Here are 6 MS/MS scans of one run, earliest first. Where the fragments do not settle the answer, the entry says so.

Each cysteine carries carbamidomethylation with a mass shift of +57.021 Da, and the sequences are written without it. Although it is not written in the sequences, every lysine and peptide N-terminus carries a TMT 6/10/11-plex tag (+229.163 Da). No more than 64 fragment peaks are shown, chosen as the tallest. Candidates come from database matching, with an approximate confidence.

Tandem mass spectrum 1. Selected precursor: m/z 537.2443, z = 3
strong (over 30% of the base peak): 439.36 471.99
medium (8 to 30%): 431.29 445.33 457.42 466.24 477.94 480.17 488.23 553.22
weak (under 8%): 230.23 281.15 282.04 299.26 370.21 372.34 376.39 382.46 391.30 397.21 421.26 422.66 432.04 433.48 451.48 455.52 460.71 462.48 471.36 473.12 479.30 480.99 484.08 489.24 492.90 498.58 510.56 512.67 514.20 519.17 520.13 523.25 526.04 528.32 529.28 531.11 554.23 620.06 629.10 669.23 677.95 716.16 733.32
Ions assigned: -
Top candidate: no peptide assigned

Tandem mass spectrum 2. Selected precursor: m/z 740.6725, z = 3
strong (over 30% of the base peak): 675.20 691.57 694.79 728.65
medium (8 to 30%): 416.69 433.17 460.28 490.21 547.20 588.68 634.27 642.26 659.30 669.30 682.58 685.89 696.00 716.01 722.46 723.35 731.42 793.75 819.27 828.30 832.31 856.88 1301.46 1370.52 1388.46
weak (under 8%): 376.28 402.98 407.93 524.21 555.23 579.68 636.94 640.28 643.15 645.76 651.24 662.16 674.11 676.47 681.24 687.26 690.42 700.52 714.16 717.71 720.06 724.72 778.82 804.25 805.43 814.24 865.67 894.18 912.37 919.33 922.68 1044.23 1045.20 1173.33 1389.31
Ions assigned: 376.28 y1, 433.17 y2, 490.21 y3, 547.20 y4, 634.27 y5, 832.31 y7, 416.69 y7++, 919.33 y8, 460.28 y8++, 524.21 y9++, 588.68 y10++, 912.37 y16++, 814.24 b5, 1044.23 b7, 1173.33 b8, 1301.46 b9, 651.24 b9++, 1388.46 b10, 694.79 b10++, 793.75 b12++, 865.67 b14++, 894.18 b15++, 922.68 b16++, 579.68 y10-H2O++, 681.24 b4-H2O, 642.26 b9-H2O++, 1370.52 b10-H2O, 645.76 b10-H3PO4++, 685.89 b10-H2O++, 828.30 b13-H2O++, 856.88 b14-H2O++, 1045.20 b7 M+1, 1389.31 b10 M+1
Top candidate: S(+79.97)QSSDTEQ(+0.98)QSPTSGGGK, 75%; or S(+79.97)QSSDTEQQ(+0.98)SPTSGGGK, 10%
Organism: Homo sapiens

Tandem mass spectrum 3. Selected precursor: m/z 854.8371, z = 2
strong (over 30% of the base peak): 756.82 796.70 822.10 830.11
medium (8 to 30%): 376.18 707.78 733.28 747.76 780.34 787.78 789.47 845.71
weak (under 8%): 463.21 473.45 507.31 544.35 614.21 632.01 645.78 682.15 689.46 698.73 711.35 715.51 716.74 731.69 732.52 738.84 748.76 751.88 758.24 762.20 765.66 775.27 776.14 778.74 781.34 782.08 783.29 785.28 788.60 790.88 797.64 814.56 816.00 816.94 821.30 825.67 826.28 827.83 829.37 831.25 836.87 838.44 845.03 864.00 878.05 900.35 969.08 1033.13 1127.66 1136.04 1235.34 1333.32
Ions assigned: 376.18 y1, 507.31 y2, 733.28 y4, 900.35 y5, 1333.32 b9, 473.45 b3-H3PO4, 544.35 b4-H3PO4, 711.35 b5-H3PO4, 1235.34 b9-H3PO4, 845.71 p-H2O++
Top candidate: S(+79.97)SSAS(+79.97)S(+79.97)PEMK, 35%; or SS(+79.97)SAS(+79.97)S(+79.97)PEMK, 35%; or SSS(+79.97)AS(+79.97)S(+79.97)PEMK, 15%
Organism: Homo sapiens

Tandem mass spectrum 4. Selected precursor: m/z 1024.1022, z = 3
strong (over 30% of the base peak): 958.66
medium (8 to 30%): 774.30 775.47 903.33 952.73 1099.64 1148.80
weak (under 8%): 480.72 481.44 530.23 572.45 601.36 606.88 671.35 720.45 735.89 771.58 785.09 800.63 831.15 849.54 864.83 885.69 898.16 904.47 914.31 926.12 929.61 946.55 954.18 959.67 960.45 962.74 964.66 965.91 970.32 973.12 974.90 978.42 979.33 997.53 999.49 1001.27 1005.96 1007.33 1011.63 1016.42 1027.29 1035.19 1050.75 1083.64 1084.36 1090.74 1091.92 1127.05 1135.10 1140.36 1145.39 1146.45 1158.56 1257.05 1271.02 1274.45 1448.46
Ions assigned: 530.23 y4, 774.30 y6, 903.33 y7, 1016.42 y8, 1145.39 y9, 1274.45 y10, 480.72 b4++, 962.74 b11++, 1027.29 b12++, 1148.80 b14++, 999.49 y8-NH3, 572.45 b6-H3PO4++, 720.45 b8-H3PO4++, 849.54 b10-H3PO4++, 978.42 b12-H3PO4++, 1035.19 b13-H3PO4++, 1099.64 b14-H3PO4++, 775.47 y6 M+1, 904.47 y7 M+1, 1146.45 y9 M+1
Top candidate: EKEDNS(+79.97)S(+79.97)EEEEEIEPFPEER at M+1, 99%
Modified residues: phosphorylation on S6 and phosphorylation on S7
Share of listed intensity explained: 30%
Cleavages seen: 7 of 19
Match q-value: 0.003
Organism: Homo sapiens

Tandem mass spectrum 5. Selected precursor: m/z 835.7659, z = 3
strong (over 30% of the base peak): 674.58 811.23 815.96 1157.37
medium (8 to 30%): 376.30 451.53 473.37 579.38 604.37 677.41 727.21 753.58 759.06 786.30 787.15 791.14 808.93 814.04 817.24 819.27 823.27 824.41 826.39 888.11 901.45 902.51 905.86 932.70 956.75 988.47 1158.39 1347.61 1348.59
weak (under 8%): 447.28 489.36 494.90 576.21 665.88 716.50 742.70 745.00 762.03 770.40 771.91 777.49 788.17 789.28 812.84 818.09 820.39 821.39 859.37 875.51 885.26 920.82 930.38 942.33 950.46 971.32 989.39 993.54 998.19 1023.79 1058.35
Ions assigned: 376.30 y1, 489.36 y2, 604.37 y3, 901.45 y6, 988.47 y7, 494.90 y7++, 576.21 y8++, 1347.61 y10, 674.58 y10++, 930.38 b6, 1058.35 b7, 1157.37 b8, 677.41 b10++, 759.06 b11++, 786.30 y5-H2O, 753.58 b12-H3PO4++, 885.26 b14-H2O++, 787.15 y5-H2O M+1, 902.51 y6 M+1, 989.39 y7 M+1, 1158.39 b8 M+1, 1348.59 y10 M+1
Top candidate: SLS(+79.97)MDSQVPVYSPSIDLK at M+1, 55%; or S(+79.97)LSMDSQVPVYSPSIDLK at M+1, 20%; or SLSMDS(+79.97)QVPVYSPSIDLK at M+1, 20%
Organism: Homo sapiens

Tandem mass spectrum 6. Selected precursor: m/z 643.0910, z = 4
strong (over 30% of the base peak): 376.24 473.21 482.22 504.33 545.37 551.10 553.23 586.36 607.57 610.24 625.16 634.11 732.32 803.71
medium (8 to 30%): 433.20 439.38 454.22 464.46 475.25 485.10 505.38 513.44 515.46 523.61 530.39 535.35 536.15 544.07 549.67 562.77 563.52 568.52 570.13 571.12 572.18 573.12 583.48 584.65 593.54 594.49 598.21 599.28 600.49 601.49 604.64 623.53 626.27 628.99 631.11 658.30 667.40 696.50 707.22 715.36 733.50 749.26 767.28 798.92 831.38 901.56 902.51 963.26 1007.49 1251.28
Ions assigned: 482.22 y4, 553.23 y5, 667.40 y6, 1007.49 y9, 504.33 y9++, 568.52 y10++, 803.71 y14++, 901.56 y16++, 767.28 b5, 535.35 y5-H2O, 749.26 b5-H2O, 732.32 b12-H3PO4++
Top candidate: SVS(+79.97)PSPVPLLFQPDQNAPPIR at M+1, 60%; or SVSPS(+79.97)PVPLLFQPDQNAPPIR at M+1, 15%; or S(+79.97)VSPSPVPLLFQPDQNAPPIR at M+1, 10%

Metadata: The sample was obtained from Homo sapiens. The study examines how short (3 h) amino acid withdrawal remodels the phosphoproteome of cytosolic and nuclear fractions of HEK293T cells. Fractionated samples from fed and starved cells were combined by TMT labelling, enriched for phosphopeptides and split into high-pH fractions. The sample: strain: HEK293T; material: cells; extract: phosphopeptide enrichment (Fe-NTA); fraction: 1. Proteolysis was carried out with trypsin. Instrument: Orbitrap Fusion Lumos; fragmentation: CID. Fragments were measured at unit resolution, so match them within 0.5 m/z.